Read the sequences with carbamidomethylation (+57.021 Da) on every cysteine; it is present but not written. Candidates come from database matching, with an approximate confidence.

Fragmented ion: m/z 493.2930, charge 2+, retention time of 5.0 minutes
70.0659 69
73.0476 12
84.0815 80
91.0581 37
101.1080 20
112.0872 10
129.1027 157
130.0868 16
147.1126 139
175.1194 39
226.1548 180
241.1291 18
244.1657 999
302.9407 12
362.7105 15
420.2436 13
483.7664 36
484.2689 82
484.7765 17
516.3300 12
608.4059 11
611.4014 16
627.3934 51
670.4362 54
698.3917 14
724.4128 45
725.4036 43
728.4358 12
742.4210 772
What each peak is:
147.11,y1
244.17,y2
728.44,y7
627.39,b6
742.42,b7
420.24,b8++
129.10,y1-H2O
130.09,y1-NH3
226.15,y2-H2O
241.13,b2-NH3
724.41,b7-H2O
362.71,b7-H2O++
484.78,parent-NH3++
70.07,immonium P
84.08,immonium K-NH3
101.11,immonium K
112.09,immonium R-NH3
Interpretation: TRAGLKDPK - 99%
Formula: C42H76N14O13
Calculated monoisotopic mass: 984.5716 Da
Backbone bonds with an ion: 4 of 8
Residues the ladder does not order: T1-R2, A3-K6

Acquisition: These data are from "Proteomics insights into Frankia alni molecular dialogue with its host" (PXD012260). Taxon: Frankia alni ACN14a. Recorded for this sample: strain: ACN14a. Digestion was done with trypsin. MS instrument: Q Exactive.